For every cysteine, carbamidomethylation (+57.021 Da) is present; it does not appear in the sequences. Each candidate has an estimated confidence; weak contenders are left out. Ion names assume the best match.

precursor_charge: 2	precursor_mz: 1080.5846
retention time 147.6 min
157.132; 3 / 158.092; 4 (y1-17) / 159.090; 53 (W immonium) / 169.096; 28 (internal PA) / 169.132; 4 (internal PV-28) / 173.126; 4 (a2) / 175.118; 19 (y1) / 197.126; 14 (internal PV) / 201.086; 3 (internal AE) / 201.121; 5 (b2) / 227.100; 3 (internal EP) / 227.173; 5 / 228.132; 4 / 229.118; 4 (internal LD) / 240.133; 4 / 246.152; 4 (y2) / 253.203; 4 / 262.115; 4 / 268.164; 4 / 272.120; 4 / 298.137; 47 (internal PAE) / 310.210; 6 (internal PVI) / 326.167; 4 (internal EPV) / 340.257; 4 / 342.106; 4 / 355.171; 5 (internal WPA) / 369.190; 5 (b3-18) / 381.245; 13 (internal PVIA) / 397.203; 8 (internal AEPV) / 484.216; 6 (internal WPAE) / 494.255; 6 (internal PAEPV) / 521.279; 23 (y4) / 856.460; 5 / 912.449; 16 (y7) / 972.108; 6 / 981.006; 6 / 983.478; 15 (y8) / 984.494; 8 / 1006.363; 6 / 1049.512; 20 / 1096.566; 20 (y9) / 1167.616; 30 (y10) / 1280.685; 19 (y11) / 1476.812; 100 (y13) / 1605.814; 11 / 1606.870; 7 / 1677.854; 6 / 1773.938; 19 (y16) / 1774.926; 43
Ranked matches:
#1 VTWPAEPVIALAYLDQFAR	90%
PTMs: none | Theoretical neutral mass: 2159.1415 Da | Precursor mass error: +6.1 ppm | Cleavages seen: 11 of 18

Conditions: Proteins were digested with trypsin. MS instrument: Q Exactive.